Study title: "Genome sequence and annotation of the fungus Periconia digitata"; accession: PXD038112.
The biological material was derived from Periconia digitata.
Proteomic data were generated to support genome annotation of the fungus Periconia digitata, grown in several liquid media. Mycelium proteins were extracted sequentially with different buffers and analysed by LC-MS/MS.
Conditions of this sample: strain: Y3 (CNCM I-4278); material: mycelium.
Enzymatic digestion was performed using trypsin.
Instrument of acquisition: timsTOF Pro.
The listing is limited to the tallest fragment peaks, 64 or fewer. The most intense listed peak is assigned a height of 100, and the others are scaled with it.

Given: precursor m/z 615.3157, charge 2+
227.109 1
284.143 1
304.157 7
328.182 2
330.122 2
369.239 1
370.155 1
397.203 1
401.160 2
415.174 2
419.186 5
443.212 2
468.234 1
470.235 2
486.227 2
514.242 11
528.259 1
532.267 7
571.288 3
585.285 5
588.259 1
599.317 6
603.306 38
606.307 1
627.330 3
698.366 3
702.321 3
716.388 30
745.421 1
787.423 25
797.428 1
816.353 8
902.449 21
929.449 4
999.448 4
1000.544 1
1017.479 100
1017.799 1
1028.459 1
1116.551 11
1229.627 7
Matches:
#1 LVDDALALDER | secure
Modified residues: none
Theoretical neutral mass: 1228.6299 Da
Mass error: -10.6 ppm
Share of listed intensity explained: 85%
Backbone bonds with an ion: 9 of 10
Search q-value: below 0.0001
Species: Periconia digitata
Observed mass: 1228.617 Da
Order not fixed by the main ion series: E10-R11
Ions assigned:
  304.157 y2
  328.182 b3
  401.160 internal-VDDA
  419.186 y3
  443.212 b4
  514.242 b5
  532.267 y4
  585.285 y5-H2O
  603.306 y5
  606.307 parent-H2O 2+
  627.330 b6
  698.366 b7
  716.388 y6
  787.423 y7
  902.449 y8
  1017.479 y9
  1116.551 y10
  1229.627 parent